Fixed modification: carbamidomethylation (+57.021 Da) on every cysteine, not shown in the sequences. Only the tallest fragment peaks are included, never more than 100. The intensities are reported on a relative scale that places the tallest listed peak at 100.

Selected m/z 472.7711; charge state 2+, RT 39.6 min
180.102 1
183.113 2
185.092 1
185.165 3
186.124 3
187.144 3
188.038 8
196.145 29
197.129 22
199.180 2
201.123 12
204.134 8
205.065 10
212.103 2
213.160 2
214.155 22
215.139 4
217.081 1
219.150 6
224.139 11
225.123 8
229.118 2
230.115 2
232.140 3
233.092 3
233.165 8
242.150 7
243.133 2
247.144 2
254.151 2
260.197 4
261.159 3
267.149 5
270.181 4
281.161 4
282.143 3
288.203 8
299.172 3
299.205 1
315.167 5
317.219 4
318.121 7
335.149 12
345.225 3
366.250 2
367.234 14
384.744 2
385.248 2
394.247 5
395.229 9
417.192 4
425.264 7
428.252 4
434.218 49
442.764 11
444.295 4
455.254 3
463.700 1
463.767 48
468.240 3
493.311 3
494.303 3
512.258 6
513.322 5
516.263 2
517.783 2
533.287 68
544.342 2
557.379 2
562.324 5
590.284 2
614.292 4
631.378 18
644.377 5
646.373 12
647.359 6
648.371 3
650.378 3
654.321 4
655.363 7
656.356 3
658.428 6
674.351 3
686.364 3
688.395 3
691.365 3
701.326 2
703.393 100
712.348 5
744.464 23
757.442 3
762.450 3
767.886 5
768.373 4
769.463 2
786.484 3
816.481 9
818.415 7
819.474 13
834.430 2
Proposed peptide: QLGLVVCR (near certain)
Mods: only the fixed ones
Elemental formula: C40H73N13O11S
Monoisotopic mass: 943.5273 Da
Precursor error: +0.3 ppm
Backbone bonds with an ion: 6 of 7
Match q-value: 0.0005
Protein: U6 snRNA-associated Sm-like protein LSm7 (LSM7, Q9UK45)
Protein's organism: Homo sapiens
Ion assignments:
internal LV-CO	185.165
internal LV	213.160
a2	214.155
b2-H2O	224.139
b2-NH3	225.123
b2	242.150
y4++	267.149
internal GLV	270.181
b3-H2O	281.161
b3-NH3	282.143
b3	299.172
y2-NH3	318.121
y2	335.149
b4-H2O	394.247
b4-NH3	395.229
y3-NH3	417.192
y3	434.218
precursor-H2O++	463.767
b5-H2O	493.311
b5-NH3	494.303
y4-NH3	516.263
y4	533.287
y5	646.373
y6-NH3	686.364
y6	703.393
y7	816.481

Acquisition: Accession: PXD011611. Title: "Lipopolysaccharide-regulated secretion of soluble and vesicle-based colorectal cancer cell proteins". The biological source of the sample is Homo sapiens. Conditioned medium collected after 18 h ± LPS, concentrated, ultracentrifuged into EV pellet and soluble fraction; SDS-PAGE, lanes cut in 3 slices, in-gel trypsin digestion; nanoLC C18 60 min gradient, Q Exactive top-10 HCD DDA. Sample details: health: colorectal cancer. Digestion was done with trypsin. Spectra were acquired by HCD fragmentation; the instrument was Q Exactive.